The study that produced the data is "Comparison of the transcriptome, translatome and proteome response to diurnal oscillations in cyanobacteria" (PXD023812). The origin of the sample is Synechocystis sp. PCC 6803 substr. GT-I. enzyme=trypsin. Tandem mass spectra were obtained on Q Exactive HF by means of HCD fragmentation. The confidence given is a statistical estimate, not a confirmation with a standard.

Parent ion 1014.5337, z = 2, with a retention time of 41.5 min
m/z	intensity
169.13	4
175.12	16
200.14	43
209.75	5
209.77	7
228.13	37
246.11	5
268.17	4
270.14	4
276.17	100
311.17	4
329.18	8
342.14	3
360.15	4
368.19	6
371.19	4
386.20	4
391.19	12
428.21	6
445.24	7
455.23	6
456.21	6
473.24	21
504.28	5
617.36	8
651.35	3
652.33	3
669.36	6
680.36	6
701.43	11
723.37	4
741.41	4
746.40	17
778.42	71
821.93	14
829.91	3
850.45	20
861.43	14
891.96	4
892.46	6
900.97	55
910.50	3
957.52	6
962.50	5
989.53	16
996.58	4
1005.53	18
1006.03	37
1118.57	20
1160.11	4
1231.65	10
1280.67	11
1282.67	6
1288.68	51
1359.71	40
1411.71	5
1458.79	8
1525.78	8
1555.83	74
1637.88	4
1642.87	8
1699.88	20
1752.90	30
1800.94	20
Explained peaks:
175.12,y1
200.14,a2
228.13,b2
246.11,int TGS
268.17,int PVA
276.17,y2
311.17,b3-H2O
329.18,b3
368.19,b4-H2O
371.19,int AGLE
386.20,b4
391.19,y3
445.24,a5
455.23,b5-H2O
456.21,b5-NH3
473.24,b5
504.28,y4
617.36,y5
651.35,b7-H2O
652.33,b7-NH3
669.36,b7
680.36,y12²⁺
723.37,b8-NH3
746.40,y6
778.42,y14²⁺
821.93,y15²⁺
850.45,y16²⁺
861.43,y7
891.96,y17-H2O²⁺
892.46,y17-NH3²⁺
900.97,y17²⁺
910.50,b10
957.52,y18²⁺
989.53,y8
1005.53,prec-H2O²⁺
1006.03,prec-NH3²⁺
1118.57,y9
1231.65,y10
1282.67,b13
1288.68,y11
1359.71,y12
1411.71,b14
1458.79,y13
1555.83,y14
1637.88,b16
1642.87,y15
1699.88,y16
1752.90,b17
1800.94,y17
Candidate: NITGSPVAGLEKDELIDTR
P(correct): 99%
Modifications: none
Formula: C86H146N24O32
Monoisotopic mass: 2027.0535 Da
Precursor error: -0.3 ppm
Bonds covered: 18 of 18
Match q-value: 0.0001
Organism: Synechocystis sp.